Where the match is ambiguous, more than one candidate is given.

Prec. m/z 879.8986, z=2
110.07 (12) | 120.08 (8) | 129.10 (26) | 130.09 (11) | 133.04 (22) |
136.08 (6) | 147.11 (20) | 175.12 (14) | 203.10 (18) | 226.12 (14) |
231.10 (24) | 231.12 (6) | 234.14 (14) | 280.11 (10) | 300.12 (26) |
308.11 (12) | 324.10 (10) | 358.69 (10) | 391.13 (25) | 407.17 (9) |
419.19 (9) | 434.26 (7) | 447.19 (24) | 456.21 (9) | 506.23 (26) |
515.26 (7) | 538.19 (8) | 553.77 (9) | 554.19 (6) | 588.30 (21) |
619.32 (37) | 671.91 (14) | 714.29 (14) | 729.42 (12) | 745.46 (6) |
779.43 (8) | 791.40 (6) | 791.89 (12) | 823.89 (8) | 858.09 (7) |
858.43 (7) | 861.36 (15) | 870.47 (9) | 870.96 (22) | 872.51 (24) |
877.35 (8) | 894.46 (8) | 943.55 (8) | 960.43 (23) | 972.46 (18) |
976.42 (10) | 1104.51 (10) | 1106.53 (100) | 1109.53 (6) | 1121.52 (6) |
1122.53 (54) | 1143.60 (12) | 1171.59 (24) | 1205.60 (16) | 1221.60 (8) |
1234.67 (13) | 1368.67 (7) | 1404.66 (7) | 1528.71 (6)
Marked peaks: 147.11 y1 +K, 779.43 y6, 894.46 y7 +D, 1122.53 y9 +P(+15.99)D, 1221.60 y10 +V, 1368.67 y11 +F, 1528.71 y12 +C(+57.02), 231.10 b2 +TE, 391.13 b3 +C(+57.02), 538.19 b4 +F, 129.10 y1-H2O, 130.09 y1-NH3, 1104.51 y9-H2O, 203.10 a2, 407.17 internal C(+57.02)FV, 120.08 immonium F, 133.04 immonium C(cam)
Rank 1: TEC(+57.02)FVP(+15.99)DDKEEFVK
Match confidence: 70%
Also possible: other (30%)
Measured neutral mass: 1757.783 Da

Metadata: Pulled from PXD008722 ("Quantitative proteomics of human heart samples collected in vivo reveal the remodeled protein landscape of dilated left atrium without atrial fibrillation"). The sample was prepared from Homo sapiens. Experimental condition: material: right atrium biopsy; clinical group: mitral valve regurgitation; fraction: 12. The protease here was trypsin. Acquired on Q Exactive with HCD.